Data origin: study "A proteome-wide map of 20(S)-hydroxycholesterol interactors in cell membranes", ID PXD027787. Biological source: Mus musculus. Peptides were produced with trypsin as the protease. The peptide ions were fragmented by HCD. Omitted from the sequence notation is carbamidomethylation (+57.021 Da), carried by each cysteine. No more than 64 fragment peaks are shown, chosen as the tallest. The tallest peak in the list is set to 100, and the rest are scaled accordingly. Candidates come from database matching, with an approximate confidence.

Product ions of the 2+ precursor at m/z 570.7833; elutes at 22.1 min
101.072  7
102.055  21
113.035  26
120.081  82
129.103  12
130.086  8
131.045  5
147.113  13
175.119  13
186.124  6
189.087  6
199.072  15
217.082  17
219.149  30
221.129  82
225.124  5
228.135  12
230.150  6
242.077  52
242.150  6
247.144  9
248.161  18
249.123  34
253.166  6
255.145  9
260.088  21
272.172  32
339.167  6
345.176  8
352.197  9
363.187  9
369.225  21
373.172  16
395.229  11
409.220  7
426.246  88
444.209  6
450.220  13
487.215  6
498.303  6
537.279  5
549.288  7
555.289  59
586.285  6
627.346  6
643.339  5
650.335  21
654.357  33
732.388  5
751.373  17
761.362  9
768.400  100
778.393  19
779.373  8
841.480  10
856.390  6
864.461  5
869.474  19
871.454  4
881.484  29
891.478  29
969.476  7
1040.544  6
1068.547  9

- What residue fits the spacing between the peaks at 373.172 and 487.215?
  The two peaks differ by 114.043; this matches asparagine (N), residue mass 114.043.

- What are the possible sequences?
  [Carbamyl]-SEINVEGPPR, good

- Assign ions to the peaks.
  E immonium (102.06), b1+ (131.05), y1+ (175.12), int. IN (228.14), b2-H2O+ (242.08), y2-NH3+ (255.15), b2+ (260.09), y2+ (272.17), a3+ (345.18), y3-NH3+ (352.20), y3+ (369.23), b3+ (373.17), y4-NH3+ (409.22), y4+ (426.25), b4+ (487.22), y5-H2O+ (537.28), y5+ (555.29), b5+ (586.29), y6+ (654.36), y7-NH3+ (751.37), y7+ (768.40), y8-NH3+ (864.46), y8+ (881.48)

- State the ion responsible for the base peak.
  mz=768.400; ion=y7+; description=the last 7 residues (NVEGPPR), charge 1+

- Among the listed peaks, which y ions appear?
  y1, y2, y3, y4, y5, y6, y7 and y8.

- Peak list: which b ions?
  b1, b2, b3, b4 and b5.

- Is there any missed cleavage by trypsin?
  No.